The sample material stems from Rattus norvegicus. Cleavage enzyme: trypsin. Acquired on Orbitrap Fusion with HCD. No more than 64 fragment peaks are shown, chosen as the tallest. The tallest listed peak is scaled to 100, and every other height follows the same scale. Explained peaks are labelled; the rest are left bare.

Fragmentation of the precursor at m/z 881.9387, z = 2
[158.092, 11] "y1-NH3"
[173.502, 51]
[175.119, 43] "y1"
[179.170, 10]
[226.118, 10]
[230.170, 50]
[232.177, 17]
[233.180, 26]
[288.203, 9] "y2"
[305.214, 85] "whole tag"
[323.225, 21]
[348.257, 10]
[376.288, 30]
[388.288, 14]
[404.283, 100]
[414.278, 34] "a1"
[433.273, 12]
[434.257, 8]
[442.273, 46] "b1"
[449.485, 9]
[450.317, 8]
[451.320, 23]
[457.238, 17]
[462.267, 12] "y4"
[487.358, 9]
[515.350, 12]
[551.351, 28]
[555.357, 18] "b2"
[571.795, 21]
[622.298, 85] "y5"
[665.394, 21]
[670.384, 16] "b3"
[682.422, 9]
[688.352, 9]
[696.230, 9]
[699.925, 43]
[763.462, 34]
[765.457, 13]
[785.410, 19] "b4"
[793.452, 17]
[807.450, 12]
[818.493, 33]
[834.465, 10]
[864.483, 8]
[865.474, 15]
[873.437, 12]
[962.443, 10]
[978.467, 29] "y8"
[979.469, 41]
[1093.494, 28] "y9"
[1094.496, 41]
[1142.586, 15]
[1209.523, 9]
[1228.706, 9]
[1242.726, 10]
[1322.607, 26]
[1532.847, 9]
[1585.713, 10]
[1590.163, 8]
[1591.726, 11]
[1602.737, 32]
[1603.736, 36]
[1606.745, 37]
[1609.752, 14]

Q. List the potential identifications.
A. (tmtpro)-HLDDQLDC(cam)SSLR, very strong, 99%

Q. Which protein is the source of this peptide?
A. Trafficking protein particle complex subunit 10 (Trappc10, F1MAQ4), residues 1194 to 1205; it is shared, with other genes numbering 1.

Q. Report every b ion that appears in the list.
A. b1, b2, b3 and b4.

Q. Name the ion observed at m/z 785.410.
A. m/z 785.410: b4, the first 4 residues (HLDD), charge 1+.